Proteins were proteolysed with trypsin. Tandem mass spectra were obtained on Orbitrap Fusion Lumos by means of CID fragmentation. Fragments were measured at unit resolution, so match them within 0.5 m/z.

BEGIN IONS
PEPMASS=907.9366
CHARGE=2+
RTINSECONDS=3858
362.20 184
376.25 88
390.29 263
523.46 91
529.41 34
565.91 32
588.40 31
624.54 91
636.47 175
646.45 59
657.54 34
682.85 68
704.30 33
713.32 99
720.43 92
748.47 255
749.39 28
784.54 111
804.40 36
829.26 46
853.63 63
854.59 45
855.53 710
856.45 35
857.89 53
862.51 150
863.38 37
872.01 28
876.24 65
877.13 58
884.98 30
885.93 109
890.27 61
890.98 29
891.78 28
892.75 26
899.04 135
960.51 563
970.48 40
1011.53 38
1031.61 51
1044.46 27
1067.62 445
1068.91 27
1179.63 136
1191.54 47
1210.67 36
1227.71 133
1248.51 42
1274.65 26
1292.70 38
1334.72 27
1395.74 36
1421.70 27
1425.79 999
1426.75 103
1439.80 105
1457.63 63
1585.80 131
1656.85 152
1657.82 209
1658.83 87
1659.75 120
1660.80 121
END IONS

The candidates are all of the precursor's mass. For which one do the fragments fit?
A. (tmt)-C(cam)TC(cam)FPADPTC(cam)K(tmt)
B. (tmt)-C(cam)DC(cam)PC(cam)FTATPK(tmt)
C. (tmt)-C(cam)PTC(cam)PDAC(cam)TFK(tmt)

Candidate C, (tmt)-C(cam)PTC(cam)PDAC(cam)TFK(tmt). Matched b and y ions per candidate: 5 for A, 6 for B and 18 for C.

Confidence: 0.99
Annotated peaks: 362.20 [a1], 376.25 [y1], 390.29 [b1], 523.46 [y2], 588.40 [b3], 624.54 [y3], 713.32 [y10(2+)], 720.43 [a4], 748.47 [b4], 749.39 [b4 isotope], 784.54 [y4], 855.53 [y5], 856.45 [y5 isotope], 899.04 [p-18(2+)], 960.51 [b6], 970.48 [y6], 1031.61 [b7], 1067.62 [y7], 1191.54 [b8], 1210.67 [y8-17], 1227.71 [y8], 1274.65 [b9-18], 1292.70 [b9], 1421.70 [b10-18], 1425.79 [y10], 1426.75 [y10 isotope], 1439.80 [b10]